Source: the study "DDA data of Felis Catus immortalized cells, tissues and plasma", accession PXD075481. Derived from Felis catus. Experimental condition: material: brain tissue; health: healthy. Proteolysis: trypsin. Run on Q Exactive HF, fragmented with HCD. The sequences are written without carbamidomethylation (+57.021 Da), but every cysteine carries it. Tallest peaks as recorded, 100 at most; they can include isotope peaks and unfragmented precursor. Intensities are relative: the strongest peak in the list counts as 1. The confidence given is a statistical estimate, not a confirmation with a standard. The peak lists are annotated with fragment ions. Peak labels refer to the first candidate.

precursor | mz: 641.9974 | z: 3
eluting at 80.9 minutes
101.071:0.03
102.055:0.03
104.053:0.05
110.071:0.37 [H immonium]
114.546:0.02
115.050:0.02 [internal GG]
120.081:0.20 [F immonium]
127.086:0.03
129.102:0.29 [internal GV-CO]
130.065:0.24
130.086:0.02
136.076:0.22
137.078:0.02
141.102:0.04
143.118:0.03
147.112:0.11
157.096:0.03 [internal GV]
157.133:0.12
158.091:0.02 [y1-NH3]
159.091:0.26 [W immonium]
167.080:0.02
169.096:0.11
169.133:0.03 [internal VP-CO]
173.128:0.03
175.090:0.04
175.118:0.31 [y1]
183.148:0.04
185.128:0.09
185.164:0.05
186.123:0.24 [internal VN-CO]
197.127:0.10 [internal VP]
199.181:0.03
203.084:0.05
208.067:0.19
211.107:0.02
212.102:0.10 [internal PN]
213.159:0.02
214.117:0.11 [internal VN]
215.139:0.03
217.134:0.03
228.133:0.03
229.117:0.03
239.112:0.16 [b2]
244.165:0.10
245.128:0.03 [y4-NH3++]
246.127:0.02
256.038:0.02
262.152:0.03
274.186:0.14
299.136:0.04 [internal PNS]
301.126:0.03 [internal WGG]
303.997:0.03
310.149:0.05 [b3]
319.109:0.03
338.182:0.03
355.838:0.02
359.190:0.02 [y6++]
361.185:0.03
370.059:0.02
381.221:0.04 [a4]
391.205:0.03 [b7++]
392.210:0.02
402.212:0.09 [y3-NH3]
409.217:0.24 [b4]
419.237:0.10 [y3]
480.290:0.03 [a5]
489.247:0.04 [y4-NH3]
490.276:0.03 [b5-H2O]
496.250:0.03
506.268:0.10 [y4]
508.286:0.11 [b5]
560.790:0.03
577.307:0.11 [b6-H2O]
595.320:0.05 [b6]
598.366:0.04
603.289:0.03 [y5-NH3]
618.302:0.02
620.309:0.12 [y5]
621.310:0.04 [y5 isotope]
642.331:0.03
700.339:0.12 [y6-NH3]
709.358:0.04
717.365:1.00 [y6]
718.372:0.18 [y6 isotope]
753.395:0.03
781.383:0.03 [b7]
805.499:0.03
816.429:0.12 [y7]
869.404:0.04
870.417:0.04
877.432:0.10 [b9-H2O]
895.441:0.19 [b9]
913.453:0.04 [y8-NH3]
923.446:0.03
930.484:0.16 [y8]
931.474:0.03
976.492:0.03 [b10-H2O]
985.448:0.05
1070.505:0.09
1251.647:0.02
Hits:
1. HTAVVSWGGVNVPNSPFR, probability 0.99
Mods: none
Chemical formula: C87H130N26O24
Measured neutral mass: 1922.970 Da
Order not shown by the fragments: H1-T2, P16-F17